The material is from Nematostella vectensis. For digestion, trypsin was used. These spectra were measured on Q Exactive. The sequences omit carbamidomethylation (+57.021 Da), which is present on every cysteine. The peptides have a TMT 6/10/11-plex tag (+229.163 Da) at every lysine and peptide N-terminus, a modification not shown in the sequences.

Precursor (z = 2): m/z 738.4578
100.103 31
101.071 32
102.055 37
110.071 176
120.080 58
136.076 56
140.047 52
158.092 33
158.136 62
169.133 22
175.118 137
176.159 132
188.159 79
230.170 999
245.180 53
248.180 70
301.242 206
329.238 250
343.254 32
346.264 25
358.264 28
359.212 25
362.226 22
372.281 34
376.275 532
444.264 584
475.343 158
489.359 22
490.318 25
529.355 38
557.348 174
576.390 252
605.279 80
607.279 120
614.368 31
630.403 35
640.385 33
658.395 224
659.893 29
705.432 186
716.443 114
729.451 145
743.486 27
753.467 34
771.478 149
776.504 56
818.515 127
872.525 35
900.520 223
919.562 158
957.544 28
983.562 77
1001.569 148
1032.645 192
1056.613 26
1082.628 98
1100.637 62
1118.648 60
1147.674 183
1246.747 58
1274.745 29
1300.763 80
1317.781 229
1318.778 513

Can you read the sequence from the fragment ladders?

The precursor, m/z 738.4578 with charge state 2+, has neutral mass 1474.901 Da.

y series, reading in from the C-terminus, initial value water plus a proton (19.018):
y1 376.275: +357.257 = K(+229.16)
y2 475.343: +99.068 = V
y3 576.390: +101.047 = T
y4 705.432: +129.042 = E
y5 818.515: +113.083 = L/I
y6 919.562: +101.047 = T
y7 1032.645: +113.083 = L/I
y8 1147.674: +115.029 = D
Intact peptide (MH+) less the final y ion: 328.23 = V with the terminal +229.16

In the b series, reading runs from the N-terminus and begins at a proton (1.007):
b1 329.238: +328.231 = V with the terminal +229.16
b2 444.264: +115.026 = D
b3 557.348: +113.084 = L/I
b4 658.395: +101.047 = T
b5 771.478: +113.083 = L/I
b6 900.520: +129.042 = E
b7 1001.569: +101.049 = T
b8 1100.637: +99.068 = V
Beyond the last b ion, up to the whole peptide (MH+, less water): 357.26 = K(+229.16)

Peptide match VDLTLETVK; calc. mass 1474.901 Da. The mass differences alone cannot distinguish L from I.

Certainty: 0.99
Labelled peaks: [(102.06, "immonium E"), (230.17, "cleaved tag"), (301.24, "a1"), (329.24, "b1"), (358.26, "y1-H2O"), (376.28, "y1"), (444.26, "b2"), (475.34, "y2"), (529.36, "a3"), (557.35, "b3"), (576.39, "y3"), (630.40, "a4"), (640.39, "b4-H2O"), (658.40, "b4"), (705.43, "y4"), (729.45, "prec-H2O^2+"), (743.49, "a5"), (753.47, "b5-H2O"), (771.48, "b5"), (818.52, "y5"), (872.53, "a6"), (900.52, "b6"), (919.56, "y6"), (983.56, "b7-H2O"), (1001.57, "b7"), (1032.65, "y7"), (1082.63, "b8-H2O"), (1100.64, "b8"), (1147.67, "y8")]